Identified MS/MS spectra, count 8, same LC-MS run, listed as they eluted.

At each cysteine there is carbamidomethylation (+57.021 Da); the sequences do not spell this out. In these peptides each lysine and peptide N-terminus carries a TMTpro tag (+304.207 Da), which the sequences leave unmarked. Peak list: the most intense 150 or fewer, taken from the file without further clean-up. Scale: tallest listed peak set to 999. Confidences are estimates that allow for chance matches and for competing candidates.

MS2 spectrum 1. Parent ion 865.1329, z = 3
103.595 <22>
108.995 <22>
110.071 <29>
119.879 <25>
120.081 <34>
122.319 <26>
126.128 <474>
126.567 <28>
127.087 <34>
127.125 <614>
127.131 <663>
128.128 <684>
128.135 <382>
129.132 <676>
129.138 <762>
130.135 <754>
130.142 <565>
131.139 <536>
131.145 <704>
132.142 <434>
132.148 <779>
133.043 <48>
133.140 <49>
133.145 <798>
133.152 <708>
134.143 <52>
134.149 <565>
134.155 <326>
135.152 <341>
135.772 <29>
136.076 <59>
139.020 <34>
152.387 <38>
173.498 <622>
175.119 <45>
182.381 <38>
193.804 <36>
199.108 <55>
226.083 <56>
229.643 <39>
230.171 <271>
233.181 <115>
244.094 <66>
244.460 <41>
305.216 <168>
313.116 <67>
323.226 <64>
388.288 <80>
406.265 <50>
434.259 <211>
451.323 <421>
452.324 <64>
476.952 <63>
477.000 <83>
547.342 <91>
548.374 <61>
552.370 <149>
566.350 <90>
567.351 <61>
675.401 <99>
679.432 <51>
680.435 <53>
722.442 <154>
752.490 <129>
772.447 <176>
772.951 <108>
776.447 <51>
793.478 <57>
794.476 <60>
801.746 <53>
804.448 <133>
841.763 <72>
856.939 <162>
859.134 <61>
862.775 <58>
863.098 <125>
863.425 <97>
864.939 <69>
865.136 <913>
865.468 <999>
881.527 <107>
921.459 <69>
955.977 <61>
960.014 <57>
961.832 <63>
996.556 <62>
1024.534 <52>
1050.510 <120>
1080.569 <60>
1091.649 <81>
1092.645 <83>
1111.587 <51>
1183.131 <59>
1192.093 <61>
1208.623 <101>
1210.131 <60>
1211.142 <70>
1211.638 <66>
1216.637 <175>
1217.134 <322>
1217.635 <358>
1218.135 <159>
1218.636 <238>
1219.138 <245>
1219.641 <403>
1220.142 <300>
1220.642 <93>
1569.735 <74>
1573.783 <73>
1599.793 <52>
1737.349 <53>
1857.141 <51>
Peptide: ELQEMDKDDESLTK - 99%
Chemical formula: C92[13C]21H188N20[15N]6O39S; Theoretical neutral mass: 2592.3774 Da; Mass error: -0.2 ppm; Species: Mus musculus
Matched peaks:
mz,ion
126.128,reporter
127.125,reporter
127.131,reporter
128.128,reporter
128.135,reporter
129.132,reporter
129.138,reporter
130.135,reporter
130.142,reporter
131.139,reporter
131.145,reporter
132.142,reporter
132.148,reporter
133.140,reporter
133.145,reporter
133.152,reporter
134.143,reporter
134.149,reporter
134.155,reporter
135.152,reporter
305.216,cleaved tag
406.265,a1
434.259,b1
451.323,y1
452.324,y1 M+1
547.342,b2
552.370,y2
675.401,b3
752.490,y4
772.447,y8++
772.951,y8++ M+1
776.447,a4
804.448,b4
856.939,b9++
859.134,precursor-H2O+++
865.136,precursor+++
865.468,precursor+++ M+1
881.527,y5
921.459,b10++
955.977,b11-H2O++
960.014,y11++
996.556,y6
1050.510,b6
1080.569,y13++
1111.587,y7

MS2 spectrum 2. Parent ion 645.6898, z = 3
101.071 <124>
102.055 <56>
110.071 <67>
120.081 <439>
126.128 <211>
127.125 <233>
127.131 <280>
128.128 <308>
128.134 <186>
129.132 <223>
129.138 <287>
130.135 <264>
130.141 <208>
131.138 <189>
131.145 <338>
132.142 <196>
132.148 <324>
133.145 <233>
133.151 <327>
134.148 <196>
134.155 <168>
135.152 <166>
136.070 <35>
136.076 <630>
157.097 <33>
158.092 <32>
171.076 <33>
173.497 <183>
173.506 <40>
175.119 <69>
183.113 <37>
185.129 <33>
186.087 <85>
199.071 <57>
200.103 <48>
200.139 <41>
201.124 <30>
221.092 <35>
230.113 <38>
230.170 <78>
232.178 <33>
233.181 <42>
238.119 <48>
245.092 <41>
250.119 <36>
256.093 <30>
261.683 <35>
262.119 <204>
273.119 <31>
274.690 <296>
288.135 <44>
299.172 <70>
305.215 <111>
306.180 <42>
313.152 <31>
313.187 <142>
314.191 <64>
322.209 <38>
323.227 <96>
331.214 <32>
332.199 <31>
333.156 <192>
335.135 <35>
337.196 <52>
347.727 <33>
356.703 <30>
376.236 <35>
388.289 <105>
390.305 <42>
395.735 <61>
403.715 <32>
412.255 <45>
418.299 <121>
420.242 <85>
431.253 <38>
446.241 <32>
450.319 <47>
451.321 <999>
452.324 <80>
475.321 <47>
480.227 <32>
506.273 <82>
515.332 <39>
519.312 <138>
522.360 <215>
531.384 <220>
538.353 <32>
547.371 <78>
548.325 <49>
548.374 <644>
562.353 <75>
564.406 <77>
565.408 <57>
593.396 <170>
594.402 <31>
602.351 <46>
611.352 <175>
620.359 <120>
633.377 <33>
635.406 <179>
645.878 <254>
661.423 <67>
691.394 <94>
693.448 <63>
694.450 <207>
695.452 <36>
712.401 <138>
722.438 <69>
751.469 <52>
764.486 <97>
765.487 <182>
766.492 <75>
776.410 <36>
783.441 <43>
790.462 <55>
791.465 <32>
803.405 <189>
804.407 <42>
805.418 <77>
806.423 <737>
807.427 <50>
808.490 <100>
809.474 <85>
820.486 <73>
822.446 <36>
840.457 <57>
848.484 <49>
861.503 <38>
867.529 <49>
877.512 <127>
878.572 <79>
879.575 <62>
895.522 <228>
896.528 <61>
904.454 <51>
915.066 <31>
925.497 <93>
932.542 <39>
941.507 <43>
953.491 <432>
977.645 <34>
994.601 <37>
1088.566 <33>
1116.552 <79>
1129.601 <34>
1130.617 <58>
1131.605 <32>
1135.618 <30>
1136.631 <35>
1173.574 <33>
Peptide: AVSVEAAVTPAEPYAR - 90%
Chemical formula: C80[13C]7H140N20[15N]2O27; Theoretical neutral mass: 1934.0434 Da; Mass error: +2.2 ppm; Species: Mus musculus
Matched peaks:
mz,ion
102.055,imm E
126.128,reporter
127.125,reporter
127.131,reporter
128.128,reporter
128.134,reporter
129.132,reporter
129.138,reporter
130.135,reporter
130.141,reporter
131.138,reporter
131.145,reporter
132.142,reporter
132.148,reporter
133.145,reporter
133.151,reporter
134.148,reporter
134.155,reporter
135.152,reporter
136.076,imm Y
158.092,y1-NH3
175.119,y1
305.215,cleaved tag
475.321,b2
506.273,y4
562.353,b3
661.423,b4
790.462,b5
791.465,b5 M+1
803.405,y7
804.407,y7 M+1
861.503,b6
904.454,y8
932.542,b7

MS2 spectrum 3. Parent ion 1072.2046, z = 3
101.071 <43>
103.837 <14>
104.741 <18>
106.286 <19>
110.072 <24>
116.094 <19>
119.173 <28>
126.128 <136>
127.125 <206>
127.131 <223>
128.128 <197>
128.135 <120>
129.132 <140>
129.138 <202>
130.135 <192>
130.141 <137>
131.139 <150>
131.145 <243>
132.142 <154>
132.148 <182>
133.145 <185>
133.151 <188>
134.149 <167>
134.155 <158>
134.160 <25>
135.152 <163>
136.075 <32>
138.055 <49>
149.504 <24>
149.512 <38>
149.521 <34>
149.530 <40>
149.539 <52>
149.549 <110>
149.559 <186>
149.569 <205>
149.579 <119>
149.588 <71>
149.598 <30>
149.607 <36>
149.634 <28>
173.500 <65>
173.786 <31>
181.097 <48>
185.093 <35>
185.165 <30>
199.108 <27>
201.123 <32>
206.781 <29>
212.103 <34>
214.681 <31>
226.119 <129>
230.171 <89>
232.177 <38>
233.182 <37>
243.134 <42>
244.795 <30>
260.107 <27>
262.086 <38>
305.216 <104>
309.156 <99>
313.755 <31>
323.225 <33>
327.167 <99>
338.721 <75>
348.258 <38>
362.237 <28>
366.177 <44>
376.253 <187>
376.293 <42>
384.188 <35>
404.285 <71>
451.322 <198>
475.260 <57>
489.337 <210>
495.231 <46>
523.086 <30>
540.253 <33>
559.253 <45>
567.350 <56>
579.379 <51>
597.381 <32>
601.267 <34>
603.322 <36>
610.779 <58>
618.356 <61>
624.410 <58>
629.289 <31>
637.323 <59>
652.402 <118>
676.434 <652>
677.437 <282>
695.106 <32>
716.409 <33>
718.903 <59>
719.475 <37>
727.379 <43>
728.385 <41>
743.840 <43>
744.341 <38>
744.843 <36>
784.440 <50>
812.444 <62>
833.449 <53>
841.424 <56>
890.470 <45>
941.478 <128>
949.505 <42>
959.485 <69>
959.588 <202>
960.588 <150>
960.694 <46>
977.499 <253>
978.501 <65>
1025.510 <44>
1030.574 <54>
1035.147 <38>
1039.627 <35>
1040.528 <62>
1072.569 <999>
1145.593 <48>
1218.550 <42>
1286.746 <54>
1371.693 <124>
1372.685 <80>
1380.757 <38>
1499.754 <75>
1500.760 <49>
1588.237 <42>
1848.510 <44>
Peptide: GGAGAGGTGSPQASLEIGAPEDSQVLQQATR - 90%
Chemical formula: C127[13C]7H221N39[15N]2O50; Theoretical neutral mass: 3213.6187 Da; Mass error: -8.3 ppm; Species: Mus musculus
Matched peaks:
mz,ion
101.071,imm Q
126.128,reporter
127.125,reporter
127.131,reporter
128.128,reporter
128.135,reporter
129.132,reporter
129.138,reporter
130.135,reporter
130.141,reporter
131.139,reporter
131.145,reporter
132.142,reporter
132.148,reporter
133.145,reporter
133.151,reporter
134.149,reporter
134.155,reporter
134.160,reporter
135.152,reporter
305.216,cleaved tag
362.237,b1
475.260,y4
603.322,y5
618.356,b5
716.409,y6
833.449,b8
890.470,b9
949.505,a10
959.485,b10-H2O
977.499,b10
978.501,b10 M+1
1030.574,y9
1145.593,y10
1371.693,y12
1372.685,y12 M+1
1499.754,y14
1500.760,y14 M+1

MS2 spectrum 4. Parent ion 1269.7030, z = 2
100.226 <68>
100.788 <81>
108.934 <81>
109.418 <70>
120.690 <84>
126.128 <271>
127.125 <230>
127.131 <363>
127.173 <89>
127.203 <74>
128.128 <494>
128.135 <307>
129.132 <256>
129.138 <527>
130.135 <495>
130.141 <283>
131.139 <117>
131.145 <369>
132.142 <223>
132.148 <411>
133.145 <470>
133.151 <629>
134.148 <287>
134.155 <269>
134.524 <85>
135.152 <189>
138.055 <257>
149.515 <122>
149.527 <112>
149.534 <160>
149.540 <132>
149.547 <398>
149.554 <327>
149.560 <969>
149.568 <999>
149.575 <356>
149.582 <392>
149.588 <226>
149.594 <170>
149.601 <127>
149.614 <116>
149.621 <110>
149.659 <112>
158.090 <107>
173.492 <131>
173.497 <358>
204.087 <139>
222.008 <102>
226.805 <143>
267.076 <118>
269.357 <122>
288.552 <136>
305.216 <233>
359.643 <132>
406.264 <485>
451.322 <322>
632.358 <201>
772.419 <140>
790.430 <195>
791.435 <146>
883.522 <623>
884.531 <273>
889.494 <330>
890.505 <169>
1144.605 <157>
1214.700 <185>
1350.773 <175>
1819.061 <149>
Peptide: TPEASVPTTPELQPFTSK - 90%
Chemical formula: C102[13C]14H186N22[15N]4O36; Theoretical neutral mass: 2537.3874 Da; Mass error: +1.6 ppm; Species: Mus musculus
Matched peaks:
mz,ion
126.128,reporter
127.125,reporter
127.131,reporter
128.128,reporter
128.135,reporter
129.132,reporter
129.138,reporter
130.135,reporter
130.141,reporter
131.139,reporter
131.145,reporter
132.142,reporter
132.148,reporter
133.145,reporter
133.151,reporter
134.148,reporter
134.155,reporter
135.152,reporter
305.216,cleaved tag
406.264,b1
451.322,y1
632.358,b3
772.419,b5-H2O
790.430,b5
791.435,b5 M+1
883.522,y5
884.531,y5 M+1
889.494,b6
890.505,b6 M+1
1350.773,y9

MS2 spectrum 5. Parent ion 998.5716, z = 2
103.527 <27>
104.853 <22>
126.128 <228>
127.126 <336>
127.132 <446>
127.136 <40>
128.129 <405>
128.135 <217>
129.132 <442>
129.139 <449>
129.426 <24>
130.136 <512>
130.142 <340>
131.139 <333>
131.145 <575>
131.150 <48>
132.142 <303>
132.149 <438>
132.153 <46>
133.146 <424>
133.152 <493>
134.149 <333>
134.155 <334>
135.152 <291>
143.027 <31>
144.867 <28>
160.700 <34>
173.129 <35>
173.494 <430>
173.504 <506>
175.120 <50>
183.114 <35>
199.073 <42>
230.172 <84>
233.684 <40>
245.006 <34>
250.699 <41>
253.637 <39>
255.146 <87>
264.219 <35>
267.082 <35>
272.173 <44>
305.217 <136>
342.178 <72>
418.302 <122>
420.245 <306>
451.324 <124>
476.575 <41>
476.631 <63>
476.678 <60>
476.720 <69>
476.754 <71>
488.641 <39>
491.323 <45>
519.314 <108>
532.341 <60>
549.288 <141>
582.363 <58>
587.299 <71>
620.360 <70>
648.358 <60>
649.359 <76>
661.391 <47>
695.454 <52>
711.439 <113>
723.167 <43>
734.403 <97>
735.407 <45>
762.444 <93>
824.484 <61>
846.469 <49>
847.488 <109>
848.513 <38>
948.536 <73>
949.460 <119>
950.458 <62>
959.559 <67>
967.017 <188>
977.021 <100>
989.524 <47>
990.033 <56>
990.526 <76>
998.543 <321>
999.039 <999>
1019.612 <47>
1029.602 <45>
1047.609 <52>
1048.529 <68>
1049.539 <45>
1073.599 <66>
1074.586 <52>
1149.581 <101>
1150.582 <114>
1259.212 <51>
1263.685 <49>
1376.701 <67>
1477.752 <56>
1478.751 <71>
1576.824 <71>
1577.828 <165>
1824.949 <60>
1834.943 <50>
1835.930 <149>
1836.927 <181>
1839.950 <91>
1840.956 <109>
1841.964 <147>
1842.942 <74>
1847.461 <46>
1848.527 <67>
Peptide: LNEANLNVELMK - 90%
Chemical formula: C75[13C]14H152N18[15N]4O26S; Theoretical neutral mass: 1995.1320 Da; Mass error: -1.7 ppm; Species: Mus musculus
Matched peaks:
mz,ion
126.128,reporter
127.126,reporter
127.132,reporter
127.136,reporter
128.129,reporter
128.135,reporter
129.132,reporter
129.139,reporter
130.136,reporter
130.142,reporter
131.139,reporter
131.145,reporter
131.150,reporter
132.142,reporter
132.149,reporter
132.153,reporter
133.146,reporter
133.152,reporter
134.149,reporter
134.155,reporter
135.152,reporter
305.217,cleaved tag
418.302,b1
451.324,y1
519.314,y6++
532.341,b2
582.363,y2
661.391,b3
695.454,y3
824.484,y4
846.469,b5
959.559,b6
1019.612,y6-H2O
1073.599,b7
Likely co-fragmented peptide: DVTNLTVGGFTPMSPR, charge 2, m/z 998.52; its peaks: y1 175.120, y2 272.173, y5 587.299, b3 620.360, b4 734.403, b5 847.488, b6 948.536, y9 949.460, b7 1047.609, y10 1048.529, y11 1149.581, y13 1376.701, y14 1477.752, y15 1576.824

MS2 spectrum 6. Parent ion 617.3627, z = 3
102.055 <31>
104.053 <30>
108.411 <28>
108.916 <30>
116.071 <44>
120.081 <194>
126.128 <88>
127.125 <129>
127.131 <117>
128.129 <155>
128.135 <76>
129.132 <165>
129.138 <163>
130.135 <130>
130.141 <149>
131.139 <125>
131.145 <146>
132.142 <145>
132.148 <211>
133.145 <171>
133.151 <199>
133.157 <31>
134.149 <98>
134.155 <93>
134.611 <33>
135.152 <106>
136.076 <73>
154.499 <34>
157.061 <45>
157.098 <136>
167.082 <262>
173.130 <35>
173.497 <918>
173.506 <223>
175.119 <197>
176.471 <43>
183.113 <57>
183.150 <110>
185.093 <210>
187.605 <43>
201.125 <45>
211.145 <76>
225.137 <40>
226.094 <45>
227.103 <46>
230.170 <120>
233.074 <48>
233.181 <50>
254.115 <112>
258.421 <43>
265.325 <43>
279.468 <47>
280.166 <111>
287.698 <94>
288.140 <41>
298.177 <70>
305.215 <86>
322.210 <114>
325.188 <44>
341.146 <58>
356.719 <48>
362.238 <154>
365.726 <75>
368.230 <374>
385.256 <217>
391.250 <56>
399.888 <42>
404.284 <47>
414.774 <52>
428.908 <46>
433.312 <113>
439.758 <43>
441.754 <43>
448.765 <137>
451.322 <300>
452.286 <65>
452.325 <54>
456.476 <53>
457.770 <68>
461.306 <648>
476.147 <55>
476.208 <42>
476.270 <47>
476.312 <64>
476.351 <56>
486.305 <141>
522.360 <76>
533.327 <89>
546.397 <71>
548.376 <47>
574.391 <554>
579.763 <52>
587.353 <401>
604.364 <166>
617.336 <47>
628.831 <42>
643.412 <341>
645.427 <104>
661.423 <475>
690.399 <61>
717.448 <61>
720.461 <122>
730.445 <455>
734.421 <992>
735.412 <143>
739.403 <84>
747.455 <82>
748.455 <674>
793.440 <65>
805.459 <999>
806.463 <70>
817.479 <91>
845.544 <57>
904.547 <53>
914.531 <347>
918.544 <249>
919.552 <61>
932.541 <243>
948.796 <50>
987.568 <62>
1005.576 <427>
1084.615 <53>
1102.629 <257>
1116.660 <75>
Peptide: GVLSSPSLAFTTPIR - 99%
Chemical formula: C78[13C]7H141N19[15N]2O24; Theoretical neutral mass: 1849.0634 Da; Mass error: +1.6 ppm; Species: Mus musculus
Matched peaks:
mz,ion
120.081,imm F
126.128,reporter
127.125,reporter
127.131,reporter
128.129,reporter
128.135,reporter
129.132,reporter
129.138,reporter
130.135,reporter
130.141,reporter
131.139,reporter
131.145,reporter
132.142,reporter
132.148,reporter
133.145,reporter
133.151,reporter
133.157,reporter
134.149,reporter
134.155,reporter
135.152,reporter
157.098,internal-SP-CO
167.082,internal-SP-H2O
173.130,internal-LS-CO
175.119,y1
183.113,internal-LS-H2O
183.150,internal-PI-CO
185.093,internal-SP
201.125,internal-LS
211.145,internal-PI
280.166,internal-PSL-H2O
298.177,internal-PSL
305.215,cleaved tag
362.238,b1
368.230,y3-NH3
385.256,y3
433.312,a2
461.306,b2
486.305,y4
546.397,a3
574.391,b3
587.353,y5
617.336,internal-PSLAFT
643.412,b4-H2O
661.423,b4
720.461,a5
730.445,b5-H2O
734.421,y6
748.455,b5
805.459,y7
806.463,y7 M+1
904.547,a7
914.531,b7-H2O
918.544,y8
919.552,y8 M+1
932.541,b7
987.568,y9-H2O
1005.576,y9
1084.615,y10-H2O
1102.629,y10
1116.660,b9

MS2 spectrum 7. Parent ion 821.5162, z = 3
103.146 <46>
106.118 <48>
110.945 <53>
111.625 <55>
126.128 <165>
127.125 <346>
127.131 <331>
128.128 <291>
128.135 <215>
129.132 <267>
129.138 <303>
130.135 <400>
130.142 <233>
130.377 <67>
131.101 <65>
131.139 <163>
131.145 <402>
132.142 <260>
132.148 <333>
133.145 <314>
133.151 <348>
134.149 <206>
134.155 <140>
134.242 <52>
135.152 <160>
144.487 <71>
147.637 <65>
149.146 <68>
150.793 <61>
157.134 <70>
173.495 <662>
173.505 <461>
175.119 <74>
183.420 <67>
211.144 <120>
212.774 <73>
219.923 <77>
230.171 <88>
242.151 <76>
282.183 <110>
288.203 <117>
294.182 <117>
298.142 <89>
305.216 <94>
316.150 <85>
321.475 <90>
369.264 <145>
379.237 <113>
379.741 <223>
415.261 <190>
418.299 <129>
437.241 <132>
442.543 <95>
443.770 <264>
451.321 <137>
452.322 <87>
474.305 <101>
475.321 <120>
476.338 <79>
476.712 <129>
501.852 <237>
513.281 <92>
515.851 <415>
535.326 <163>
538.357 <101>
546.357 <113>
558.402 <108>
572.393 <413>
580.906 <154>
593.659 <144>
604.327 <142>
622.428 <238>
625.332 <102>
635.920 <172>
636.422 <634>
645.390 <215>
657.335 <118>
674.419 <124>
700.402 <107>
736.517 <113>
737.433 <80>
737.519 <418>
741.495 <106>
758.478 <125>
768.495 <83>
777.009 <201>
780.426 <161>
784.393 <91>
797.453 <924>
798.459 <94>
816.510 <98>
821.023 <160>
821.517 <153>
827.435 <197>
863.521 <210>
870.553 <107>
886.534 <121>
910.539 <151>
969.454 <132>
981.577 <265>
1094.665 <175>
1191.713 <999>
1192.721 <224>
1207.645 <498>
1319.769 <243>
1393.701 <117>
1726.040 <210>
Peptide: KPPVLQPLALPPELSVR - 99%
Chemical formula: C103[13C]14H198N24[15N]4O28; Theoretical neutral mass: 2461.5281 Da; Mass error: -0.6 ppm; Species: Mus musculus
Matched peaks:
mz,ion
126.128,reporter
127.125,reporter
127.131,reporter
128.128,reporter
128.135,reporter
129.132,reporter
129.138,reporter
130.135,reporter
130.142,reporter
131.139,reporter
131.145,reporter
132.142,reporter
132.148,reporter
133.145,reporter
133.151,reporter
134.149,reporter
134.155,reporter
135.152,reporter
175.119,y1
211.144,internal-PL
242.151,internal-LQ
282.183,internal-PLA
294.182,internal-PPV
305.216,cleaved tag
369.264,b1++
379.237,internal-ALPP
437.241,internal-LPPE
474.305,y4
515.851,b4++
535.326,internal-PPVLQ
572.393,b5++
636.422,b6++
700.402,y6
737.519,b1
741.495,b8++
768.495,b9-NH3++
777.009,b9++
780.426,y7-NH3
797.453,y7
798.459,y7 M+1
821.517,precursor+++
863.521,y16++
910.539,y8
981.577,y9
1094.665,y10
1191.713,y11
1192.721,y11 M+1
1319.769,y12
1726.040,y16

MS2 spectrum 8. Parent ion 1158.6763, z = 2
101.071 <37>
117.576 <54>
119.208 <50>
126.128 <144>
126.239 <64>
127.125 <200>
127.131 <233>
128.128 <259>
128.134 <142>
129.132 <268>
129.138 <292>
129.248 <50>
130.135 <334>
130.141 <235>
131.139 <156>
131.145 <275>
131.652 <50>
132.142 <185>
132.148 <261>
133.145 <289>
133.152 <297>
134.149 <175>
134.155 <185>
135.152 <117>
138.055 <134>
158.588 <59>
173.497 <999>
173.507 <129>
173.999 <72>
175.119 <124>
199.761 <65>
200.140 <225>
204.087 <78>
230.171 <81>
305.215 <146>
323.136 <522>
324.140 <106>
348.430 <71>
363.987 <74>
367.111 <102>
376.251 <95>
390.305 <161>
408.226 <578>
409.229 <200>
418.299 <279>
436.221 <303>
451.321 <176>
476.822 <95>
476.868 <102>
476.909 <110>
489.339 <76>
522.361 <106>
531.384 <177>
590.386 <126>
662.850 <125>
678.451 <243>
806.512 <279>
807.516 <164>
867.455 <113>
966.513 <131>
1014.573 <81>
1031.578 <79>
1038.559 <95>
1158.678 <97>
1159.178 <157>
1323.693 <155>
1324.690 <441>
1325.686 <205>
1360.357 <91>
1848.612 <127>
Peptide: ILFQPQTAVYESLAK - 99%
Chemical formula: C96[13C]14H176N20[15N]4O29; Theoretical neutral mass: 2315.3386 Da; Mass error: -0.2 ppm; Species: Mus musculus
Matched peaks:
mz,ion
101.071,imm Q
126.128,reporter
127.125,reporter
127.131,reporter
128.128,reporter
128.134,reporter
129.132,reporter
129.138,reporter
130.135,reporter
130.141,reporter
131.139,reporter
131.145,reporter
132.142,reporter
132.148,reporter
133.145,reporter
133.152,reporter
134.149,reporter
134.155,reporter
135.152,reporter
305.215,cleaved tag
390.305,a1
418.299,b1
451.321,y1
522.361,y2
531.384,b2
678.451,b3
806.512,b4
807.516,b4 M+1
1014.573,y6
1158.678,precursor++
1159.178,precursor++ M+1

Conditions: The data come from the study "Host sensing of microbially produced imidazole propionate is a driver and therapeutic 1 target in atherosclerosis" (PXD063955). The sample originates from Mus musculus. Peptides were generated by digestion with trypsin. These are HCD spectra acquired on Orbitrap Fusion.